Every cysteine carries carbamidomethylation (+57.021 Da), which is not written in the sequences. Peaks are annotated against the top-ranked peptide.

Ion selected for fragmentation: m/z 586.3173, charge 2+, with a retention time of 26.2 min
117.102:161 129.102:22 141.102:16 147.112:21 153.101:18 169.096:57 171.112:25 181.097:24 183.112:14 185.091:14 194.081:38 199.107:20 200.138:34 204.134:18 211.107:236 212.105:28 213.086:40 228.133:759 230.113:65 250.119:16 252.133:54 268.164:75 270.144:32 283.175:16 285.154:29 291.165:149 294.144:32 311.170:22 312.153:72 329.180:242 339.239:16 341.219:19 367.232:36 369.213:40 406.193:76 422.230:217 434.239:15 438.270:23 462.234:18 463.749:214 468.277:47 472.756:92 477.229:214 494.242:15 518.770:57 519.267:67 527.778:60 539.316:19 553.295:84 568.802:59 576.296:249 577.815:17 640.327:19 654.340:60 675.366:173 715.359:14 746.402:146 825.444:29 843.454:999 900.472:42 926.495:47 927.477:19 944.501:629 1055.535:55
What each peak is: y1 at 147.112; y2 at 204.134; y3 at 291.165; y4 at 406.193; y5 at 477.229; y6 at 576.296; y7 at 675.366; y8 at 746.402; y9 at 843.454; y9^2 at 422.230; y10 at 944.501; y10^2 at 472.756; b2 at 228.133; b3 at 329.180; y1-18 at 129.102; y9-18 at 825.444; y10-18 at 926.495; y10-17 at 927.477; y10-18^2 at 463.749; y11-17 at 1055.535; y11-18^2 at 527.778; b2-17 at 211.107; b3-18 at 311.170; b3-17 at 312.153; a2 at 200.138; internal PA-28 at 141.102; internal PA at 169.096; internal AV at 171.112; internal TP-18 at 181.097; internal TP at 199.107; internal QT at 230.113; internal TPA-18 at 252.133; internal PAV at 268.164; internal TPA at 270.144; internal AVVA at 341.219; internal PAVV at 367.232; internal TPAV at 369.213; internal PAVVA at 438.270; internal PAVVAD at 553.295
Assignment: VQTPAVVADSGK
ID confidence: confident
Modified residues: none | Explained intensity: 86% | Bond coverage: 10 of 11 | Neutral mass: 1170.620 Da

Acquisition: Recorded for this sample: run type: standard. Fragmentation by HCD. Material: synthetic peptides.